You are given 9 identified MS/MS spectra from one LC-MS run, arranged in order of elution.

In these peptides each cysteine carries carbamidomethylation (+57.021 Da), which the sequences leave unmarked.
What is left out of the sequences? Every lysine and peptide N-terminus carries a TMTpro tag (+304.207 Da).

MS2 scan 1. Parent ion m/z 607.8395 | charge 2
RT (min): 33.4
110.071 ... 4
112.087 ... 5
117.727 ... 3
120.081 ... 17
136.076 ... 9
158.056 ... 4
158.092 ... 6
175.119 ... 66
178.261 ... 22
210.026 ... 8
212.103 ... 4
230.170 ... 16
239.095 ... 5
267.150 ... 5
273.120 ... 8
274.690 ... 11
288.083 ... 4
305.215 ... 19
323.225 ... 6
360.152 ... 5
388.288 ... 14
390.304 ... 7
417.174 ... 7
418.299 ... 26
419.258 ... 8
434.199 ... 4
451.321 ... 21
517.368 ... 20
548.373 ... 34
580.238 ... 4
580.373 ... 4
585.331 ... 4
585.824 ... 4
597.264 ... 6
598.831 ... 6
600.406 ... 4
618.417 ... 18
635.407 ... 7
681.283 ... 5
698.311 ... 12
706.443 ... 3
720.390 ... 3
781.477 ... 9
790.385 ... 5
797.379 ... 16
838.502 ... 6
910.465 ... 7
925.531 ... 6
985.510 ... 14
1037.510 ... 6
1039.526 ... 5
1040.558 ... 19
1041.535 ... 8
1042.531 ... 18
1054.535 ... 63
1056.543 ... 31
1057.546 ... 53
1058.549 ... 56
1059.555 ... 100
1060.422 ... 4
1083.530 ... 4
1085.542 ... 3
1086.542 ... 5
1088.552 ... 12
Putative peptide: LVTYGSDR, 0.99
Theoretical neutral mass: 1213.6627 Da; Mass error: +1.4 ppm; Matched intensity: 33%; Order not fixed by the main ion series: none
Marked peaks: 112.087 immonium R-NH3, 136.076 immonium Y, 158.092 y(1)-NH3, 175.119 y(1), 273.120 y(2)-NH3, 305.215 cleaved tag, 360.152 y(3)-NH3, 390.304 a(1), 417.174 y(4)-NH3, 418.299 b(1), 434.199 y(4), 517.368 b(2), 580.238 y(5)-NH3, 597.264 y(5), 598.831 precursor-H2O++, 600.406 b(3)-H2O, 618.417 b(3), 681.283 y(6)-NH3, 698.311 y(6), 781.477 b(4), 797.379 y(7), 838.502 b(5), 925.531 b(6), 1040.558 b(7)

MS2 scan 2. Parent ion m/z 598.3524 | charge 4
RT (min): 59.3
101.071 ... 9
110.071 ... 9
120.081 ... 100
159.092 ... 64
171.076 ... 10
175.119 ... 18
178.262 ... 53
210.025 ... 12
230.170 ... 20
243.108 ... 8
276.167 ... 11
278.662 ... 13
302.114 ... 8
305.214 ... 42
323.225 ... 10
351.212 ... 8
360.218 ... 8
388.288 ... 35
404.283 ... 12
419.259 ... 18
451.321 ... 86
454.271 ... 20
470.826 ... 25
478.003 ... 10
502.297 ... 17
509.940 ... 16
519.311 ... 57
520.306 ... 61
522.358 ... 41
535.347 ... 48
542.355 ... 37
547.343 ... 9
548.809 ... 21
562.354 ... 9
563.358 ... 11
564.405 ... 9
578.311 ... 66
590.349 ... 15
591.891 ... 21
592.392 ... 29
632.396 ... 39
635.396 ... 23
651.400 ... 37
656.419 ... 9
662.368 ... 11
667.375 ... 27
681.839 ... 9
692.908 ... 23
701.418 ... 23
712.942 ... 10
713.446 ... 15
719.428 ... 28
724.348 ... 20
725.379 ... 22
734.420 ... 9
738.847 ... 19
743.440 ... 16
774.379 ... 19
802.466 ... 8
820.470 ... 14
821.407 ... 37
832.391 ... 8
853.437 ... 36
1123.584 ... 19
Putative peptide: GTDFQLNQLEGKK, 0.99
Theoretical neutral mass: 2389.3787 Da; Mass error: +0.8 ppm; Matched intensity: 33%; Order not fixed by the main ion series: G1-D3, N7-Q8, G11-K12
Marked peaks: 101.071 immonium Q, 120.081 immonium F, 305.214 cleaved tag, 451.321 y(1), 470.826 y(3)++, 535.347 y(4)++, 578.311 b(3), 591.891 y(5)++, 592.392 y(5)++ M+1, 712.942 y(7)++, 713.446 y(7)++ M+1, 725.379 b(4), 853.437 b(5)
Probably mixed in: VDLSTSTDWKEAK/4 at m/z 598.85, with 519.311 b(2), 522.358 y(2), 632.396 b(3), 651.400 y(3), 719.428 b(4), 820.470 b(5), 1123.584 b(8)

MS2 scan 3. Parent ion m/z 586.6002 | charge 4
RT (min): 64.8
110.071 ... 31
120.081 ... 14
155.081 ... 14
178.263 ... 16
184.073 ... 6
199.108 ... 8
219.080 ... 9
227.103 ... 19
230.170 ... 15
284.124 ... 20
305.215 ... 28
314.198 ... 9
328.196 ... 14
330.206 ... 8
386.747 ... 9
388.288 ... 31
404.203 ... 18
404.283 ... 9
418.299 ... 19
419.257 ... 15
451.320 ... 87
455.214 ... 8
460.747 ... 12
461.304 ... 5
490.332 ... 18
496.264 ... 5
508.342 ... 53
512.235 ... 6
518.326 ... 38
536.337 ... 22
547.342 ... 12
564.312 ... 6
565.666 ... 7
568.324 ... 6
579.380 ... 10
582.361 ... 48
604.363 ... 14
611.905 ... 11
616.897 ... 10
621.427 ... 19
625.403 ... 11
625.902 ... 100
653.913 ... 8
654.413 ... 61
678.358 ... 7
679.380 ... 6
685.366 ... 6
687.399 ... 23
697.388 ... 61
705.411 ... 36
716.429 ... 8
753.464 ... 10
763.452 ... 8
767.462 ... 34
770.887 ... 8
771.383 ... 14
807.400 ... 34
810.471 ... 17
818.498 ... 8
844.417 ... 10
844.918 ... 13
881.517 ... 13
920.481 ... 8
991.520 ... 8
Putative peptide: IEGTLKGPEIDMK, 0.99
Theoretical neutral mass: 2342.3701 Da; Mass error: +0.7 ppm; Matched intensity: 56%; Order not fixed by the main ion series: P8-E9
Marked peaks: 155.081 int. GP, 199.108 int. PE-CO, 227.103 int. PE, 284.124 int. GPE, 305.215 cleaved tag, 418.299 b(1), 451.320 y(1), 455.214 int. PEID, 490.332 int. KG, 547.342 b(2), 582.361 y(2), 604.363 b(3), 616.897 b(6)-H2O++, 625.902 b(6)++, 654.413 b(7)++, 679.380 y(3)-H2O, 687.399 b(4)-H2O, 697.388 y(3), 705.411 b(4), 716.429 int. KGPE, 763.452 y(8)++, 767.462 b(9)++, 810.471 y(4), 818.498 b(5), 881.517 b(11)++
Probably mixed in: VCNELAM(+15.99)LGK/3 at m/z 587.00, with 508.342 y(2), 564.312 b(2), 621.427 y(3), 678.358 b(3), 807.400 b(4), 920.481 b(5), 991.520 b(6)

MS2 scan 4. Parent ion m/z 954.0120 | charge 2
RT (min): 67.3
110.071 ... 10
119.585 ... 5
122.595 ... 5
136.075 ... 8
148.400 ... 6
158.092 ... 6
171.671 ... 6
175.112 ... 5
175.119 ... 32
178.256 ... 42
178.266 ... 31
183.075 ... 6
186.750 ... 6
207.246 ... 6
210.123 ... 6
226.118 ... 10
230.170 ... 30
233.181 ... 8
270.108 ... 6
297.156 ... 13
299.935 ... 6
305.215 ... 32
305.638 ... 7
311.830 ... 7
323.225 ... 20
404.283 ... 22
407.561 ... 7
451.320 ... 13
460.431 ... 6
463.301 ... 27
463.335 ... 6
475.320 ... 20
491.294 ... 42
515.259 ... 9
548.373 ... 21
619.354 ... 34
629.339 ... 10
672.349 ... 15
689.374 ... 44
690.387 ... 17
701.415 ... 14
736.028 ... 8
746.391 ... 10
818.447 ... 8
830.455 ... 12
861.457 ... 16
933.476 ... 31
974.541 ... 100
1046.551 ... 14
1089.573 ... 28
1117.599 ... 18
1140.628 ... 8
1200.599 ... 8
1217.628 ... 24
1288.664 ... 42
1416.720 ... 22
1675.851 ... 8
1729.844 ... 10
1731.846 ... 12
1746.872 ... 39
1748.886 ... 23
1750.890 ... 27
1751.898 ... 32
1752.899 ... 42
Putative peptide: WQAQDLATPQAFAR, 0.99
Theoretical neutral mass: 1906.0022 Da; Mass error: +3.8 ppm; Matched intensity: 51%; Order not fixed by the main ion series: P9-A13
Marked peaks: 158.092 y(1)-NH3, 175.119 y(1), 226.118 int. PQ, 297.156 int. PQA, 305.215 cleaved tag, 463.301 a(1), 491.294 b(1), 515.259 int. PQAFA, 619.354 b(2), 672.349 y(6)-NH3, 689.374 y(6), 690.387 b(3), 818.447 b(4), 861.457 y(8), 933.476 b(5), 974.541 y(9), 1046.551 b(6), 1089.573 y(10), 1117.599 b(7), 1200.599 y(11)-NH3, 1217.628 y(11), 1288.664 y(12), 1416.720 y(13)

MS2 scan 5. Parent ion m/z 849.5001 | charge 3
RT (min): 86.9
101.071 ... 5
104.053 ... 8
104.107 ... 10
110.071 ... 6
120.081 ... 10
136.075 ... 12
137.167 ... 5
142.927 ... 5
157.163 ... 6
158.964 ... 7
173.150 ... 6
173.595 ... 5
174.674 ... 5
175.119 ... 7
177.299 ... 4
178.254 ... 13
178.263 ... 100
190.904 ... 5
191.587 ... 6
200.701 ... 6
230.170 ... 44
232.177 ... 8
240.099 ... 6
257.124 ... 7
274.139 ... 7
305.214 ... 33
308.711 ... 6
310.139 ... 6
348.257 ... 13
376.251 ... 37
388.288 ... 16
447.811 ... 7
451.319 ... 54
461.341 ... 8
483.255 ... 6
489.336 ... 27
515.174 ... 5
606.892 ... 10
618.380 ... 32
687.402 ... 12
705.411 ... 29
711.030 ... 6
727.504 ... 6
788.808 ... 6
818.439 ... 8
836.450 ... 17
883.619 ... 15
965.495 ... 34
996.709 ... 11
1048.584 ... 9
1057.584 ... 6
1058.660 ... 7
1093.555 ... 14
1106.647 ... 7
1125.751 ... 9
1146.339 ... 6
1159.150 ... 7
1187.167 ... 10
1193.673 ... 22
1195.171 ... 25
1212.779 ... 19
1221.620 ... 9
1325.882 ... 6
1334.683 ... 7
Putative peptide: AIESMEQQLSELKK, 0.99
Theoretical neutral mass: 2545.4607 Da; Mass error: +7.0 ppm; Matched intensity: 50%; Order not fixed by the main ion series: none
Marked peaks: 101.071 immonium Q, 104.053 immonium M, 257.124 int. QQ, 305.214 cleaved tag, 348.257 a(1), 376.251 b(1), 451.319 y(1), 461.341 a(2), 489.336 b(2), 606.892 y(5)++, 618.380 b(3), 687.402 b(4)-H2O, 705.411 b(4), 818.439 b(5)-H2O, 836.450 b(5), 883.619 y(2), 965.495 b(6), 996.709 y(3), 1048.584 b(13)++, 1093.555 b(7), 1125.751 y(4), 1212.779 y(5), 1221.620 b(8), 1325.882 y(6), 1334.683 b(9)

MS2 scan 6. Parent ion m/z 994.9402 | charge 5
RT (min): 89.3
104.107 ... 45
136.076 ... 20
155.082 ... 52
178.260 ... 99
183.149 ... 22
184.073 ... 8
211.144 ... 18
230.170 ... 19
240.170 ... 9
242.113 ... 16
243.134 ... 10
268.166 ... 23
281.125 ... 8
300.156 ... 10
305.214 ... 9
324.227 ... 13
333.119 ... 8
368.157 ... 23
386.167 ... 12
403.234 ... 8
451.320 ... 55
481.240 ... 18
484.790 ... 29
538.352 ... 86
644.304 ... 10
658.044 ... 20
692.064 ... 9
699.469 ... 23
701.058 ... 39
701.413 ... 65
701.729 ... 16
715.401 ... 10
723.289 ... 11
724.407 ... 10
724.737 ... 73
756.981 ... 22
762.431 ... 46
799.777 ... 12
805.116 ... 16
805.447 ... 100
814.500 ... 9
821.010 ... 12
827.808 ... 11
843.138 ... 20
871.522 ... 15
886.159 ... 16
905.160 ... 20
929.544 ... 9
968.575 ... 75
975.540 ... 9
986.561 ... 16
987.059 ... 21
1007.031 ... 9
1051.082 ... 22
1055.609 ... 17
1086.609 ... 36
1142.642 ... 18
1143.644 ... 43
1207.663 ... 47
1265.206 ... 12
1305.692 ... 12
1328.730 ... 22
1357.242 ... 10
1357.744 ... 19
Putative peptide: KKLDDQSEDEALELEGPLIMPGSGSIYSSPGLYSK, 0.99
Theoretical neutral mass: 4969.6628 Da; Mass error: +0.4 ppm; Matched intensity: 73%; Order not fixed by the main ion series: K1-D4, S7-D9, P17-I26
Marked peaks: 136.076 immonium Y, 155.082 int. GP, 183.149 int. PL-CO, 211.144 int. PL, 242.113 int. PGS, 243.134 int. LE, 268.166 int. GPL, 300.156 int. LEG, 305.214 cleaved tag, 324.227 int. PLI, 386.167 int. PGSGS, 451.320 y(1), 484.790 y(6)++, 538.352 y(2), 658.044 b(9)+++, 699.469 b(4)++, 701.058 b(10)+++, 701.413 y(3), 724.737 b(11)+++, 756.981 b(5)++, 762.431 b(12)+++, 805.447 b(13)+++, 814.500 y(4), 821.010 b(6)++, 843.138 b(14)+++, 871.522 y(5), 886.159 b(15)+++, 905.160 b(16)+++, 968.575 y(6), 986.561 b(9)++, 987.059 b(9)++ M+1, 1051.082 b(10)++, 1055.609 y(7), 1086.609 b(11)++, 1142.642 y(8), 1207.663 b(13)++, 1305.692 y(9), 1328.730 b(15)++, 1357.242 b(16)++, 1357.744 b(16)++ M+1

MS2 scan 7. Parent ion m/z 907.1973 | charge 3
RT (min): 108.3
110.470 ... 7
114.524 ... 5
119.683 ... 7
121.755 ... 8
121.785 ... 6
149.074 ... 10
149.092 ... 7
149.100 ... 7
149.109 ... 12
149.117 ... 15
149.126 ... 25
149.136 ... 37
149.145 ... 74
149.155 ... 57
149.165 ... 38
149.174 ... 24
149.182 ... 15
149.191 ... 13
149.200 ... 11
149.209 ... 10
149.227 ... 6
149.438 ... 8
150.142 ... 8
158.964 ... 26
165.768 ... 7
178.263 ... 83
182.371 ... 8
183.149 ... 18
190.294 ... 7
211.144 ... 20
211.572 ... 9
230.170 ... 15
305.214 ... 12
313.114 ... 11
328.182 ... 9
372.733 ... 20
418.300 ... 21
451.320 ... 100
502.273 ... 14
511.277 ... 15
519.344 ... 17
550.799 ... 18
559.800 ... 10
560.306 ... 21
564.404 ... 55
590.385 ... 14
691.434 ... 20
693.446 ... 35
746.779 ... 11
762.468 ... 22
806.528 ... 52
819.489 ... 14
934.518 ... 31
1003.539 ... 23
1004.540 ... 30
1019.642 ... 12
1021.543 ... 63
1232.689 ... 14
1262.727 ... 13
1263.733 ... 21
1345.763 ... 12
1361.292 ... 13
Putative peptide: LTATAGDSPLLIGADNVLELK, 0.99
Theoretical neutral mass: 2718.5664 Da; Mass error: +1.3 ppm; Matched intensity: 38%; Order not fixed by the main ion series: P9-I12, G13-D15, N16-V17
Marked peaks: 305.214 cleaved tag, 418.300 b(1), 451.320 y(1), 519.344 b(2), 564.404 y(2), 590.385 b(3), 691.434 b(4), 693.446 y(3), 762.468 b(5), 806.528 y(4), 819.489 b(6), 934.518 b(7), 1003.539 b(8)-H2O, 1019.642 y(6), 1021.543 b(8), 1262.727 y(9)

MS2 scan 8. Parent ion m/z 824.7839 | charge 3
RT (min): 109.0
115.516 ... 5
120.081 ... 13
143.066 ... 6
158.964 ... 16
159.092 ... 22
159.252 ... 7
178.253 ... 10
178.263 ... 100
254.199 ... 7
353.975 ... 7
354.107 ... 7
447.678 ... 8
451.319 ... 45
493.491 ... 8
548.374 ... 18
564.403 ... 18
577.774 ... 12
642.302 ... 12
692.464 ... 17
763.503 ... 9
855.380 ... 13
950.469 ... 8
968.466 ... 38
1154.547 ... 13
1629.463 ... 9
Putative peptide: CSDSTLWEALEIAQLK, 0.90
Theoretical neutral mass: 2471.3227 Da; Mass error: +2.9 ppm; Matched intensity: 41%; Order not fixed by the main ion series: C1-T5, E8-I12
Marked peaks: 159.092 immonium W, 451.319 y(1), 564.403 y(2), 692.464 y(3), 763.503 y(4), 855.380 b(5), 968.466 b(6), 1154.547 b(7)

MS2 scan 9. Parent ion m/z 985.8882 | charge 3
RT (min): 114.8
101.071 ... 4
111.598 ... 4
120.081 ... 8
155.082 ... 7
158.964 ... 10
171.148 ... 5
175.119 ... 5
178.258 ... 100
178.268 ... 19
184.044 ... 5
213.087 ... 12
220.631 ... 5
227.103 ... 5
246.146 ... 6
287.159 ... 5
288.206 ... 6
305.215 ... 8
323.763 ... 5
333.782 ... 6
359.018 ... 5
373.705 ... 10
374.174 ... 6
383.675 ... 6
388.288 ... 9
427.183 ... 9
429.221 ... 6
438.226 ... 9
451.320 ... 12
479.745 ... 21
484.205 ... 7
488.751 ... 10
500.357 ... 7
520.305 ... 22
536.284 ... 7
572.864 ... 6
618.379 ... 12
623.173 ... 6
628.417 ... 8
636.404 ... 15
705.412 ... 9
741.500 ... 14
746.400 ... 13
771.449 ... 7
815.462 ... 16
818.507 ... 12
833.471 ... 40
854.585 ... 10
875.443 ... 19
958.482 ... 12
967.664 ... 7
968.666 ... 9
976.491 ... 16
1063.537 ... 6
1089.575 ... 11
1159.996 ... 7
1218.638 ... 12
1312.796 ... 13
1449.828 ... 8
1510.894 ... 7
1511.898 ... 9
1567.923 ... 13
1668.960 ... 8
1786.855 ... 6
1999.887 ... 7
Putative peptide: SAGPEETLQATGPTSQELLLQVLLR, 0.99
Theoretical neutral mass: 2954.6249 Da; Mass error: +6.0 ppm; Matched intensity: 23%; Order not fixed by the main ion series: S1-G3, P4-E5, Q9-E17, V22-L23
Marked peaks: 101.071 immonium Q, 175.119 y(1), 288.206 y(2), 305.215 cleaved tag, 500.357 y(4), 520.305 b(3), 628.417 y(5), 741.500 y(6), 746.400 b(5), 854.585 y(7), 875.443 b(6), 958.482 b(7)-H2O, 967.664 y(8), 976.491 b(7), 1089.575 b(8)
Probably mixed in: ELASQPDVDGFLVGGASLKPEFVDIINAK/4 at m/z 986.30, with 451.320 y(1), 618.379 b(3), 636.404 y(3), 705.412 b(4), 833.471 b(5), 1449.828 y(10)

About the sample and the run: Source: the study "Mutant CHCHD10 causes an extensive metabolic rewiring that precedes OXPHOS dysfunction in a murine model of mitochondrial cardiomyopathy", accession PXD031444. Organism of origin: Mus musculus. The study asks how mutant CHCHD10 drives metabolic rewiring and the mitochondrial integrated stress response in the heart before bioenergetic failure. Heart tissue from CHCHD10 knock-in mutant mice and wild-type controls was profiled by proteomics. Recorded for this sample: material: heart. The proteins were cleaved with trypsin. Tandem mass spectra were obtained on Orbitrap Fusion Lumos by means of HCD fragmentation.